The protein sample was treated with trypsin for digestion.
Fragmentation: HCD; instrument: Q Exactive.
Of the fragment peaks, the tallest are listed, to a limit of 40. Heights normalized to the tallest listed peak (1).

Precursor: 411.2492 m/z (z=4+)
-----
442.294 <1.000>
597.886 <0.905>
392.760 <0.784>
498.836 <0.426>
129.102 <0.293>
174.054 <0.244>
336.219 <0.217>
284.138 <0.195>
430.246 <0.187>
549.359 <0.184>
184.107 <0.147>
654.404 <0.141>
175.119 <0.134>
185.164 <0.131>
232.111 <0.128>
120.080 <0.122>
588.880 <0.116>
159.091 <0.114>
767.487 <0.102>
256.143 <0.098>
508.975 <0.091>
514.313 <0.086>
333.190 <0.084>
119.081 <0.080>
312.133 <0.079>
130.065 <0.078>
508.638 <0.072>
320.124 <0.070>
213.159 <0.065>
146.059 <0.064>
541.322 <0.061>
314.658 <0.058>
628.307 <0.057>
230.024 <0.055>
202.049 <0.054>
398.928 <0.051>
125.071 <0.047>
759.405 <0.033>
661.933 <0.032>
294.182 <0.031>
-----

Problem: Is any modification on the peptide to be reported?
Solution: Yes, it is modified: dioxidation on W2.

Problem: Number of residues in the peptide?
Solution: Peptide length = 13 residues.

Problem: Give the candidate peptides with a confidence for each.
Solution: TW[Dioxidation]KPTLVILRINR - 90%

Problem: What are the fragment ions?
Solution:
* 175.119 = y1
* 336.219 = y5^2+
* 392.760 = y6^2+
* 442.294 = y7^2+
* 498.836 = y8^2+
* 549.359 = y9^2+
* 597.886 = y10^2+
* 398.928 = y10^3+
* 661.933 = y11^2+
* 514.313 = y12^3+
* 320.124 = b2
* 759.405 = b6
* 541.322 = y4-NH3
* 654.404 = y5-NH3
* 767.487 = y6-NH3
* 588.880 = y10-H2O^2+
* 628.307 = b5-H2O
* 314.658 = b5-H2O^2+
* 185.164 = LV-CO internal
* 213.159 = LV internal
* 159.091 = imm(W)